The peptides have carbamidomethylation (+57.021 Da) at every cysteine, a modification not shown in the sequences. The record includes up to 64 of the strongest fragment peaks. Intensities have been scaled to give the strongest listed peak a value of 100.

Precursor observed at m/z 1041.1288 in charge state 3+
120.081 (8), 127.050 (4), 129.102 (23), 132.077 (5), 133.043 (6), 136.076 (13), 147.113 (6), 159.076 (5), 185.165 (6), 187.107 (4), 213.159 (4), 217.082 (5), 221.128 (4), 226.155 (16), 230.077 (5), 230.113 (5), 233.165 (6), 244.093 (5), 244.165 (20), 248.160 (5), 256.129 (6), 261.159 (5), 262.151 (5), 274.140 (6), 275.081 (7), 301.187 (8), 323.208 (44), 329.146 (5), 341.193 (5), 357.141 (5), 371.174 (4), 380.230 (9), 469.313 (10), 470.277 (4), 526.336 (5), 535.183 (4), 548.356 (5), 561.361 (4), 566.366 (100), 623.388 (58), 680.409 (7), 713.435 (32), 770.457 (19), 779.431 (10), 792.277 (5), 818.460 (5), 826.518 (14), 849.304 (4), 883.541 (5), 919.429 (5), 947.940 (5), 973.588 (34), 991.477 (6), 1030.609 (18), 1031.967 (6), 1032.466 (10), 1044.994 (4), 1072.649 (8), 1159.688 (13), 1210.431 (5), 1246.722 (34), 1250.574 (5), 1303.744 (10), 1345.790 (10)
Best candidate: NCGGDCKPCICT(+79.97)GSEVSSVFIFPPKPK
Certainty: 0.95
Other possibilities: NCGGDCKPCICTGS(+79.97)EVSSVFIFPPKPK 0.05
The fragments leave the site open.
Molecular formula: C130H206N35O44PS4; Calculated mass: 3120.3578 Da; Precursor mass error: +2.2 ppm; Explained intensity: 60%; Neutral mass: 3120.365 Da; Order taken from the database: N1-C2, G3-K7, P8-E15, P24-K25
Ion assignments, assuming the first: 120.081 Imm-F; 129.102 y1-H2O; 133.043 Imm-C(cam); 147.113 y1; 187.107 internal VS; 217.082 internal SE; 226.155 y2-H2O; 230.077 internal GGD; 233.165 internal FI-CO; 244.165 y2; 256.129 internal VSS-H2O; 261.159 internal FI; 274.140 internal VSS; 275.081 b2; 323.208 internal PPK; 371.174 internal PCI; 469.313 y4; 470.277 internal FPPK; 566.366 y5; 713.435 y6; 792.277 b7; 826.518 y7; 973.588 y8; 1072.649 y9; 1159.688 y10; 1246.722 y11; 1345.790 y12

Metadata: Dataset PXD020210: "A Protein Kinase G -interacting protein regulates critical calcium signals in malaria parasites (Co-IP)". Sample species: Plasmodium berghei anka. Conditions of this sample: strain: ANKA; material: gametocytes; extract: anti-HA co-immunoprecipitation.